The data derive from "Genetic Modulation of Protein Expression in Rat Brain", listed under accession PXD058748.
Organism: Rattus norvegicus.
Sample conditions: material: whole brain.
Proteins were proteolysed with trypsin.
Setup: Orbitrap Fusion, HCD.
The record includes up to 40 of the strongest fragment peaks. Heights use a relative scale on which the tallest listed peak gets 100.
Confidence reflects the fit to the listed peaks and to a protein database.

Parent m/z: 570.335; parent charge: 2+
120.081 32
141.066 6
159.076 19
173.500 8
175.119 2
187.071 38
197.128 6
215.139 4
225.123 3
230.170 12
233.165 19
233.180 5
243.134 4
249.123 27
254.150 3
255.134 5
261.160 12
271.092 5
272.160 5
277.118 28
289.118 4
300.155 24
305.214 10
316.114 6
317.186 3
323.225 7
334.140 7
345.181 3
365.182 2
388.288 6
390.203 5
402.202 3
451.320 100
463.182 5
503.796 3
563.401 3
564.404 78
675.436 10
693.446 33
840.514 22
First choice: [+42.0106]-SFLGLEK[+304.2071]
Probability: 60%
Other candidates: [+42.0106]-SFLGELK[+304.2071] (prob. 25%)
Two adjacent residues could be the other way round.
Peak assignments (top candidate): y1 at 451.320, y3 at 693.446, b2 at 277.118, b3 at 390.203, y3-H2O at 675.436, a2 at 249.123, internal LE-CO at 215.139, internal LE-H2O at 225.123, internal FL-CO at 233.165, internal LE at 243.134, internal FL at 261.160, internal GLE at 300.155, imm. F at 120.081, whole tag at 305.214